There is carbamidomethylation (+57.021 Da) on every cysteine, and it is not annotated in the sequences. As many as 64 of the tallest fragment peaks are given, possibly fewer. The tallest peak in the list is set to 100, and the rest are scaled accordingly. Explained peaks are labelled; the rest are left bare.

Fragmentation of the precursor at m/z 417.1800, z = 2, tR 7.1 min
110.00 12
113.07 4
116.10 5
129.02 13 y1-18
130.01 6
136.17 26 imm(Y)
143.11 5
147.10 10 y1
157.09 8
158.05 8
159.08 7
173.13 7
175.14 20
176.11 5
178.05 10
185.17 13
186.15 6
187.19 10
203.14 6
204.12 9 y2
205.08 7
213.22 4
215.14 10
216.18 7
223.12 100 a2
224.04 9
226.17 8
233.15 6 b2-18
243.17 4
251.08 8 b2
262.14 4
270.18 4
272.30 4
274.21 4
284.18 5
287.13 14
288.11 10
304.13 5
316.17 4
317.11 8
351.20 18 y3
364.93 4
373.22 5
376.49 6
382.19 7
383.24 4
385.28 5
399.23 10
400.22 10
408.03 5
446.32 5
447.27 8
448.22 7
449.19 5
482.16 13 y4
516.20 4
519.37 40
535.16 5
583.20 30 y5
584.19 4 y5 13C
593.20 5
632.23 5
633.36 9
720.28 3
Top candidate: SYTMM[Oxidation]GK
Confidence: highly likely
Mods: oxidation on M5
Explained intensity: 38%
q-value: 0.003
Measured neutral mass: 832.345 Da
Order not shown by the fragments: S1-Y2

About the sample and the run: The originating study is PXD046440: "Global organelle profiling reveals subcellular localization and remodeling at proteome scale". The study covers Homo sapiens and Human coronavirus OC43. Sample conditions: strain: HEK293; material: cells. enzyme=trypsin. Spectra from Orbitrap Fusion Lumos, fragmentation method HCD. Fragment masses are of low resolution, good to about 0.5 m/z.